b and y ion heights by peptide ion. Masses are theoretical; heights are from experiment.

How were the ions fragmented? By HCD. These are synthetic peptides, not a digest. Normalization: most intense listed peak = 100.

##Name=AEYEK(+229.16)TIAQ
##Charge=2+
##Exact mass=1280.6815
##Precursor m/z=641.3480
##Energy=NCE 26
     Mass      Int.       ion
-----------------------------
  147.076        27        y1
  201.087        22        b2
  218.114        64        y2
  331.198         5        y3
  364.150         5        b3
  425.729         6     b5^2+
  432.245         4        y4
  476.253        31     b6^2+
  532.795        19     b7^2+
  541.308        13     y7^2+
  568.313        17     b8^2+
  789.503        12        y5
  850.451        28        b5
  918.546        10        y6
  951.498        31        b6
 1064.583       100        b7
 1081.609        13        y7
 1135.620        47        b8

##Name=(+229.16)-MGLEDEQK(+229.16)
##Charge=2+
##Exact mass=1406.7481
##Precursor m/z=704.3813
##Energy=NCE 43
     Mass      Int.       ion
-----------------------------
  361.211        63        b1
  376.276        95        y1
  418.232        91        b2
  504.334        64        y2
  531.316        44        b3
  633.377        66        y3
  660.359        41        b4
  748.404        30        y4
  775.386       100        b5
  877.446        27        y5
  904.428        30        b6
 1047.552        24        y7

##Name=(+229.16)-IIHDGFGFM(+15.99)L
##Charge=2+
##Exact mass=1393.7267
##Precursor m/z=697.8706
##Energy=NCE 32
     Mass      Int.       ion
-----------------------------
  279.137        33        y2
  343.254        10        b1
  383.226        20     b5^2+
  426.206         6        y3
  456.338        15        b2
  456.761        15     b6^2+
  483.227         2        y4
  485.271       100     b7^2+
  558.806        47     b8^2+
  593.397        11        b3
  630.296         1        y5
  632.323        28     b9^2+
  708.424        12        b4
  765.446         6        b5
  912.514         7        b6
  969.536         9        b7
 1116.604         6        b8

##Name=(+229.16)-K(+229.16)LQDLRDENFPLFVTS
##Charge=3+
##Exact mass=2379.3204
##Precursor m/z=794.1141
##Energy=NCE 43
     Mass      Int.       ion
-----------------------------
  106.050         7        y1
  207.098        49        y2
  294.218         7     b1^2+
  350.760         6     b2^2+
  414.789         6     b3^2+
  472.302        64     b4^2+
  528.845         6     b5^2+
  587.428        24        b1
  606.895        12     b6^2+
  664.409        34     b7^2+
  700.512         8        b2
  728.930        22     b8^2+
  785.951       100     b9^2+
  828.571         5        b3
  859.486        61    b10^2+
  908.012        49    b11^2+
  943.598        80        b4
  964.554        27    b12^2+
 1038.088         4    b13^2+
 1056.682         4        b5

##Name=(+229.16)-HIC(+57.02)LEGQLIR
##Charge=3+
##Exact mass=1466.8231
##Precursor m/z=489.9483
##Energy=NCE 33
     Mass      Int.       ion
-----------------------------
  175.119        24        y1
  184.118         6     b1^2+
  240.660         5     b2^2+
  288.203        11        y2
  320.676        75     b3^2+
  367.229       100        b1
  377.218         8     b4^2+
  401.287        16        y3
  441.739         7     b5^2+
  470.250         2     b6^2+
  480.313        53        b2
  529.346         8        y4
  534.279         2     b7^2+
  586.367        60        y5
  640.344        22        b3
  715.410        38        y6
  753.428         4        b4
  828.494        18        y7
  882.471         1        b5
  988.524         5        y8

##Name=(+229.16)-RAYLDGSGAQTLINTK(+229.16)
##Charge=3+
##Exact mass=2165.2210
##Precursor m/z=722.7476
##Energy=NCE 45
     Mass      Int.       ion
-----------------------------
  193.639         4     b1^2+
  310.690         7     b3^2+
  367.232         4     b4^2+
  376.276        67        y1
  386.271        17        b1
  424.745       100     b5^2+
  453.256        10     b6^2+
  457.308         6        b2
  477.323        50        y2
  496.772        25     b7^2+
  525.282        53     b8^2+
  560.801        27     b9^2+
  591.366        74        y3
  620.372         9        b3
  624.830        35    b10^2+
  675.354         4    b11^2+
  704.450        35        y4
  733.456        10        b4
  817.534        11        y5
  848.483        66        b5
  905.504         8        b6
  918.582         6        y6
  992.536         6        b7
 1049.558        26        b8
 1120.595        25        b9
 1248.653         6       b10
 1349.701         3       b11

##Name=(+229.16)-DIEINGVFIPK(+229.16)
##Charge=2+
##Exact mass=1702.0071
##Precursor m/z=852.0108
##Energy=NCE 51
     Mass      Int.       ion
-----------------------------
  345.197       100        b1
  376.276        14        y1
  458.281        26        b2
  473.328        26        y2
  587.324        55        b3
  700.408        10        b4
  814.451        10        b5
  871.472        11        b6
  970.541         1        b7

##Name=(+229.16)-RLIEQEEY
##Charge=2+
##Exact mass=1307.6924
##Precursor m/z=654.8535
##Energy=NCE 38
     Mass      Int.       ion
-----------------------------
  182.081        51        y1
  371.245        52     b4^2+
  386.271        20        b1
  435.274        52     b5^2+
  499.795       100     b6^2+
  564.317        74     b7^2+
  612.439         6        b3
  741.482        29        b4
  869.541        15        b5
  998.583        21        b6
 1127.626        10        b7

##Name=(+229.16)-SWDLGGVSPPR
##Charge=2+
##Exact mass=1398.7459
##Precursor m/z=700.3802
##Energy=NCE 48
     Mass      Int.       ion
-----------------------------
  175.119        49        y1
  272.172        17        y2
  317.202        51        b1
  369.224        42        y3
  456.257        12        y4
  503.282        15        b2
  555.325         2        y5
  612.346         3        y6
  618.308       100        b3
  669.368         9        y7
  731.393        11        b4
  782.452        31        y8
  788.414        22        b5
  845.435        46        b6
  897.479         3        y9
  944.504         4        b7
 1083.558         2       y10

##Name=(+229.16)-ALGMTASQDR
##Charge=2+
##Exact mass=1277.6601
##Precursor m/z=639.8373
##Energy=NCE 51
     Mass      Int.       ion
-----------------------------
  175.119       100        y1
  290.146         8        y2
  301.207        77        b1
  414.291        35        b2
  418.204         3        y3
  471.313        89        b3
  505.237         4        y4
  576.274         5        y5
  602.353        37        b4
  677.321         2        y6
  703.401        16        b5
  774.438         3        b6
  865.383         3        y8

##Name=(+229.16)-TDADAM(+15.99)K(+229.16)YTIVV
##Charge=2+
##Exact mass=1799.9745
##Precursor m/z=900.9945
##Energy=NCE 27
     Mass      Int.       ion
-----------------------------
  331.218         3        b1
  446.245        17        b2
  517.282         2        b3
  604.323         6     b7^2+
  632.309        24        b4
  685.855        13     b8^2+
  703.346         3        b5
  736.379        22     b9^2+
  792.921        78    b10^2+
  842.455       100    b11^2+
  951.608         2        y6
 1098.643         1        y7
 1169.680         8        y8
 1284.707         1        y9
 1355.744         5       y10
 1470.771         1       y11

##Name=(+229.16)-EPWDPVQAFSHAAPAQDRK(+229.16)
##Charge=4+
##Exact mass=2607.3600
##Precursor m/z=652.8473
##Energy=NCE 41
     Mass      Int.       ion
-----------------------------
  266.692         6     y2^2+
  359.213        34        b1
  376.276        20        y1
  408.233         6     y9^3+
  456.266         7        b2
  472.280        12     y6^2+
  486.267         3    y11^3+
  507.798        16     y7^2+
  532.377         8        y2
  543.317        31     y8^2+
  611.846        16     y9^2+
  642.345        10        b3
  655.362        22    y10^2+
  656.348         3    y16^3+
  728.897        14    y11^2+
  757.372       100        b4
  764.415        11    y12^2+
  828.444         8    y13^2+
  846.500         2        y5
  854.425         3        b5
  943.552        15        y6
  953.493         9        b6
 1014.589         8        y7
 1081.552         3        b7
 1085.626         7        y8
 1152.589         4        b8

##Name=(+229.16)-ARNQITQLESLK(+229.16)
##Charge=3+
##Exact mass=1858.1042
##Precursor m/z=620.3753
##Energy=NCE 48
     Mass      Int.       ion
-----------------------------
  229.158        27     b2^2+
  286.179        40     b3^2+
  301.207        24        b1
  350.209        51     b4^2+
  376.276       100        y1
  406.751        15     b5^2+
  457.274        18     b6^2+
  489.360        27        y2
  521.304        40     b7^2+
  571.351        42        b3
  576.392        45        y3
  577.846         8     b8^2+
  642.367         8     b9^2+
  699.410        11        b4
  705.434        21        y4
  742.425         1    b11^2+
  812.494         5        b5
  818.518         7        y5
  913.542        10        b6
 1041.600         7        b7
 1047.625         3        y7
 1283.727         3        b9